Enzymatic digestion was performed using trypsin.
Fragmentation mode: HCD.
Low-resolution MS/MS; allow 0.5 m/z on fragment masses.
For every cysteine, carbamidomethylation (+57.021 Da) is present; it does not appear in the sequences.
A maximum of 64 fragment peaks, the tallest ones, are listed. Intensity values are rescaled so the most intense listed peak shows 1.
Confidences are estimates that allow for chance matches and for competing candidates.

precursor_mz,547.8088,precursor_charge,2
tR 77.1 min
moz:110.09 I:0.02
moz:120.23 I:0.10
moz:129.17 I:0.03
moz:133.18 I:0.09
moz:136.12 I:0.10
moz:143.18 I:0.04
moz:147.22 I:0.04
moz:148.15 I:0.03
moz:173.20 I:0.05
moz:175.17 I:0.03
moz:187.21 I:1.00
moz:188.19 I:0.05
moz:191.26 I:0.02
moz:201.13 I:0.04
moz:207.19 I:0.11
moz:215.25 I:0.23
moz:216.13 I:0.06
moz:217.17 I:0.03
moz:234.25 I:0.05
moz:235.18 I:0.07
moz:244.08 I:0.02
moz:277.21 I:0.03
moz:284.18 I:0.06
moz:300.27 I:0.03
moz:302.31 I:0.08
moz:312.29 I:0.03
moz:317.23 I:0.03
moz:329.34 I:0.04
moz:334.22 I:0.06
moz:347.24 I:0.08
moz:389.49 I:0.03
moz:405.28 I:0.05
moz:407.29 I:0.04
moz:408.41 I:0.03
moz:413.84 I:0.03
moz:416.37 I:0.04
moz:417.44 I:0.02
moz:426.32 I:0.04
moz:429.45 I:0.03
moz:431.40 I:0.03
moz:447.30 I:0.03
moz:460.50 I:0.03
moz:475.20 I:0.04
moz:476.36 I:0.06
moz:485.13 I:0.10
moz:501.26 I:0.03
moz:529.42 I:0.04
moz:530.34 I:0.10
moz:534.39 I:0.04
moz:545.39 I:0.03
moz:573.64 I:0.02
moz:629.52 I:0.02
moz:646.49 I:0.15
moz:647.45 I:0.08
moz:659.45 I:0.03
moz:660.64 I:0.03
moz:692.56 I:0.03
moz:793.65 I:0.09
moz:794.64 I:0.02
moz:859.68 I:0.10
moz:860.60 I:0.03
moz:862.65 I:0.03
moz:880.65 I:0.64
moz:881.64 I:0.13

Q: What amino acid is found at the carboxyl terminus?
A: Lysine, symbol K.

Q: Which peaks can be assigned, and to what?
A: {"Imm-F": 120.23, "y1-H2O": 129.17, "y1": 147.22, "a2": 187.21, "b2": 215.25, "y2": 234.25, "b3-H2O": 284.18, "b3": 302.31, "y3-H2O": 329.34, "y3": 347.24, "b4-H2O": 431.40, "y4": 476.36, "y5-H2O": 529.42, "y5-NH3 or b5-H2O": 530.34, "y6-NH3": 629.52, "y6": 646.49, "y6 M+1": 647.45, "y7": 793.65, "y7 M+1": 794.64, "y8-H2O": 862.65, "y8": 880.65, "y8 M+1": 881.64}

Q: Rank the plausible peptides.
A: TLSFVAELSK
Est. probability: 0.99
Next best: none found

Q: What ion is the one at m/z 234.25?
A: m/z 234.25 is identified as y2, representing the last 2 residues (SK), charge 1+.

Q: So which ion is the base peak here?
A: Peak at m/z 187.21, assigned a2: the first 2 residues (TL), charge 1+, minus CO.